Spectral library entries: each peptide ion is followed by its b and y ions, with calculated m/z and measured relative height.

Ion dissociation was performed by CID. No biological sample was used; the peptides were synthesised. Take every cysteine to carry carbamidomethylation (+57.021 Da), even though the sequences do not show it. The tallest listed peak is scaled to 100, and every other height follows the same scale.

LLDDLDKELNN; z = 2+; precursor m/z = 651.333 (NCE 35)
m/z=227.175, height=35.3, ann=b2
m/z=247.104, height=23.5, ann=y2
m/z=342.202, height=29.4, ann=b3
m/z=360.188, height=5.9, ann=y3
m/z=366.680, height=17.7, ann=y6(2+)
m/z=407.221, height=23.5, ann=b7(2+)
m/z=457.229, height=35.3, ann=b4
m/z=471.743, height=11.8, ann=b8(2+)
m/z=489.230, height=5.9, ann=y4
m/z=528.285, height=23.5, ann=b9(2+)
m/z=538.249, height=29.4, ann=y9(2+)
m/z=570.313, height=35.3, ann=b5
m/z=585.306, height=64.7, ann=b10(2+)
m/z=594.791, height=35.3, ann=y10(2+)
m/z=617.325, height=23.5, ann=y5
m/z=685.340, height=23.5, ann=b6
m/z=732.352, height=52.9, ann=y6
m/z=813.435, height=17.7, ann=b7
m/z=845.436, height=23.5, ann=y7
m/z=942.478, height=29.4, ann=b8
m/z=960.463, height=17.7, ann=y8
m/z=1055.562, height=82.4, ann=b9
m/z=1075.490, height=100.0, ann=y9
m/z=1169.605, height=35.3, ann=b10

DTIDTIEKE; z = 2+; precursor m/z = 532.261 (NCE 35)
m/z=217.082, height=22.0, ann=b2
m/z=276.155, height=37.0, ann=y2
m/z=310.169, height=2.0, ann=y5(2+)
m/z=330.166, height=13.0, ann=b3
m/z=367.682, height=2.0, ann=y6(2+)
m/z=405.198, height=28.0, ann=y3
m/z=424.224, height=21.0, ann=y7(2+)
m/z=445.193, height=18.0, ann=b4
m/z=458.735, height=18.0, ann=b8(2+)
m/z=474.748, height=7.0, ann=y8(2+)
m/z=518.282, height=40.0, ann=y4
m/z=546.241, height=13.0, ann=b5
m/z=619.330, height=31.0, ann=y5
m/z=659.325, height=21.0, ann=b6
m/z=734.357, height=100.0, ann=y6
m/z=788.367, height=53.0, ann=b7
m/z=847.441, height=50.0, ann=y7
m/z=916.462, height=50.0, ann=b8

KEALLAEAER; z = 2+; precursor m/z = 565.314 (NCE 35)
m/z=175.119, height=1.4, ann=y1
m/z=258.145, height=12.2, ann=b2
m/z=288.143, height=10.8, ann=y5(2+)
m/z=313.697, height=6.8, ann=b6(2+)
m/z=329.182, height=10.8, ann=b3
m/z=344.685, height=1.4, ann=y6(2+)
m/z=375.199, height=4.1, ann=y3
m/z=378.219, height=4.1, ann=b7(2+)
m/z=401.227, height=4.1, ann=y7(2+)
m/z=436.745, height=6.8, ann=y8(2+)
m/z=442.266, height=31.1, ann=b4
m/z=478.258, height=16.2, ann=b9(2+)
m/z=501.267, height=16.2, ann=y9(2+)
m/z=504.241, height=9.5, ann=y4
m/z=555.350, height=13.5, ann=b5
m/z=575.278, height=6.8, ann=y5
m/z=626.387, height=5.4, ann=b6
m/z=688.362, height=100.0, ann=y6
m/z=755.430, height=5.4, ann=b7
m/z=801.446, height=37.8, ann=y7
m/z=826.467, height=1.4, ann=b8
m/z=872.484, height=86.5, ann=y8
m/z=955.509, height=1.4, ann=b9
m/z=1001.526, height=98.6, ann=y9

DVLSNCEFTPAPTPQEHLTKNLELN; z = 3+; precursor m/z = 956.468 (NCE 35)
m/z=328.187, height=2.0, ann=b3
m/z=415.219, height=2.0, ann=b4
m/z=689.292, height=3.0, ann=b6
m/z=718.381, height=12.0, ann=y12(2+)
m/z=730.409, height=3.0, ann=y6
m/z=817.431, height=28.0, ann=y14(2+)
m/z=818.335, height=8.0, ann=b7
m/z=831.457, height=5.0, ann=y7
m/z=852.949, height=5.0, ann=y15(2+)
m/z=901.476, height=100.0, ann=y16(2+)
m/z=944.541, height=4.0, ann=y8
m/z=965.403, height=2.0, ann=b8
m/z=1025.534, height=20.0, ann=y18(2+)
m/z=1066.451, height=14.0, ann=b9
m/z=1069.497, height=4.0, ann=b19(2+)
m/z=1081.600, height=6.0, ann=y9
m/z=1090.055, height=12.0, ann=y19(2+)
m/z=1133.544, height=5.0, ann=b20(2+)
m/z=1163.504, height=1.0, ann=b10
m/z=1170.070, height=17.0, ann=y20(2+)
m/z=1190.566, height=5.0, ann=b21(2+)
m/z=1210.643, height=1.0, ann=y10
m/z=1227.092, height=18.0, ann=y21(2+)
m/z=1234.541, height=5.0, ann=b11
m/z=1247.108, height=21.0, ann=b22(2+)
m/z=1270.608, height=36.0, ann=y22(2+)
m/z=1311.629, height=56.0, ann=b23(2+)
m/z=1327.150, height=12.0, ann=y23(2+)
m/z=1368.171, height=29.0, ann=b24(2+)
m/z=1432.641, height=3.0, ann=b13

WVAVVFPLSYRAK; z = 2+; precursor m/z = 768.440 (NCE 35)
m/z=286.155, height=15.0, ann=b2
m/z=357.192, height=19.0, ann=b3
m/z=369.219, height=4.0, ann=y6(2+)
m/z=374.251, height=2.0, ann=y3
m/z=417.745, height=5.0, ann=y7(2+)
m/z=456.261, height=24.0, ann=b4
m/z=491.279, height=6.0, ann=y8(2+)
m/z=537.314, height=5.0, ann=y4
m/z=540.814, height=3.0, ann=y9(2+)
m/z=555.329, height=14.0, ann=b5
m/z=590.348, height=9.0, ann=y10(2+)
m/z=624.346, height=9.0, ann=y5
m/z=625.866, height=48.0, ann=y11(2+)
m/z=659.869, height=3.0, ann=b11(2+)
m/z=675.401, height=7.0, ann=y12(2+)
m/z=695.388, height=4.0, ann=b12(2+)
m/z=702.397, height=18.0, ann=b6
m/z=737.430, height=17.0, ann=y6
m/z=799.450, height=3.0, ann=b7
m/z=834.483, height=94.0, ann=y7
m/z=912.534, height=2.0, ann=b8
m/z=981.552, height=100.0, ann=y8
m/z=999.566, height=1.0, ann=b9
m/z=1080.620, height=63.0, ann=y9
m/z=1179.688, height=13.0, ann=y10
m/z=1250.726, height=22.0, ann=y11
m/z=1318.731, height=2.0, ann=b11
m/z=1389.768, height=2.0, ann=b12

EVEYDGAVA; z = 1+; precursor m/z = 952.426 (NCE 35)
m/z=595.272, height=2.0, ann=y6
m/z=636.251, height=3.0, ann=b5
m/z=693.273, height=1.0, ann=b6
m/z=724.315, height=3.0, ann=y7
m/z=764.310, height=35.0, ann=b7
m/z=863.378, height=100.0, ann=b8

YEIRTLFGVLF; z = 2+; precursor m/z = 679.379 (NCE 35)
m/z=279.170, height=11.0, ann=y2
m/z=476.784, height=2.0, ann=y8(2+)
m/z=490.764, height=4.0, ann=b8(2+)
m/z=533.326, height=2.0, ann=y9(2+)
m/z=540.298, height=63.0, ann=b9(2+)
m/z=562.298, height=4.0, ann=b4
m/z=582.329, height=19.0, ann=y5
m/z=596.840, height=100.0, ann=b10(2+)
m/z=597.848, height=58.0, ann=y10(2+)
m/z=663.346, height=5.0, ann=b5
m/z=952.561, height=7.0, ann=y8
m/z=1079.588, height=80.0, ann=b9
m/z=1192.672, height=22.0, ann=b10
m/z=1194.688, height=1.0, ann=y10

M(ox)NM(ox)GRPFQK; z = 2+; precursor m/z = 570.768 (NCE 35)
m/z=466.142, height=28.6, ann=b4
m/z=497.715, height=100.0, ann=b8(2+)
m/z=519.293, height=57.1, ann=y4
m/z=622.244, height=42.8, ann=b5
m/z=732.415, height=28.6, ann=y6
m/z=866.365, height=14.3, ann=b7
m/z=994.423, height=28.6, ann=b8

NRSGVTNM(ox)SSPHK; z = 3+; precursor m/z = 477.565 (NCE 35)
m/z=147.113, height=8.3, ann=y1
m/z=271.151, height=8.3, ann=b2
m/z=284.172, height=10.4, ann=y2
m/z=308.164, height=6.2, ann=b6(2+)
m/z=351.666, height=12.5, ann=y6(2+)
m/z=365.186, height=4.2, ann=b7(2+)
m/z=381.224, height=20.8, ann=y3
m/z=408.687, height=27.1, ann=y7(2+)
m/z=415.205, height=10.4, ann=b4
m/z=438.703, height=41.7, ann=b8(2+)
m/z=459.211, height=64.6, ann=y8(2+)
m/z=468.257, height=100.0, ann=y4
m/z=508.745, height=4.2, ann=y9(2+)
m/z=514.273, height=43.8, ann=b5
m/z=537.256, height=6.2, ann=y10(2+)
m/z=555.289, height=50.0, ann=y5
m/z=574.262, height=4.2, ann=b11(2+)
m/z=615.321, height=25.0, ann=b6
m/z=642.791, height=58.3, ann=b12(2+)
m/z=658.822, height=4.2, ann=y12(2+)
m/z=702.324, height=12.5, ann=y6
m/z=729.364, height=14.6, ann=b7
m/z=816.367, height=10.4, ann=y7
m/z=876.399, height=6.2, ann=b8
m/z=917.415, height=2.1, ann=y8

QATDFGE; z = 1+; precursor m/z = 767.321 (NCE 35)
m/z=301.151, height=3.9, ann=b3
m/z=352.150, height=18.4, ann=y3
m/z=416.178, height=18.4, ann=b4
m/z=467.177, height=7.9, ann=y4
m/z=563.246, height=100.0, ann=b5
m/z=568.225, height=40.8, ann=y5
m/z=620.267, height=40.8, ann=b6
m/z=639.262, height=3.9, ann=y6

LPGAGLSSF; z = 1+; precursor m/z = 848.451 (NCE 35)
m/z=253.118, height=2.0, ann=y2
m/z=268.166, height=2.0, ann=b3
m/z=339.203, height=16.0, ann=b4
m/z=340.150, height=7.0, ann=y3
m/z=396.224, height=40.0, ann=b5
m/z=453.234, height=3.0, ann=y4
m/z=509.308, height=60.0, ann=b6
m/z=510.256, height=8.0, ann=y5
m/z=581.293, height=10.0, ann=y6
m/z=596.340, height=33.0, ann=b7
m/z=638.314, height=24.0, ann=y7
m/z=683.372, height=67.0, ann=b8
m/z=735.367, height=100.0, ann=y8

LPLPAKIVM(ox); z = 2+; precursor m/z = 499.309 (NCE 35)
m/z=166.053, height=3.0, ann=y1
m/z=211.144, height=25.0, ann=b2
m/z=265.122, height=2.0, ann=y2
m/z=324.228, height=21.0, ann=b3
m/z=337.699, height=13.0, ann=y6(2+)
m/z=378.206, height=1.0, ann=y3
m/z=394.241, height=26.0, ann=y7(2+)
m/z=416.786, height=2.0, ann=b8(2+)
m/z=421.281, height=3.0, ann=b4
m/z=442.767, height=48.0, ann=y8(2+)
m/z=492.318, height=1.0, ann=b5
m/z=577.338, height=4.0, ann=y5
m/z=620.413, height=1.0, ann=b6
m/z=674.391, height=100.0, ann=y6
m/z=733.497, height=2.0, ann=b7
m/z=787.475, height=25.0, ann=y7
m/z=832.565, height=11.0, ann=b8
m/z=884.527, height=3.0, ann=y8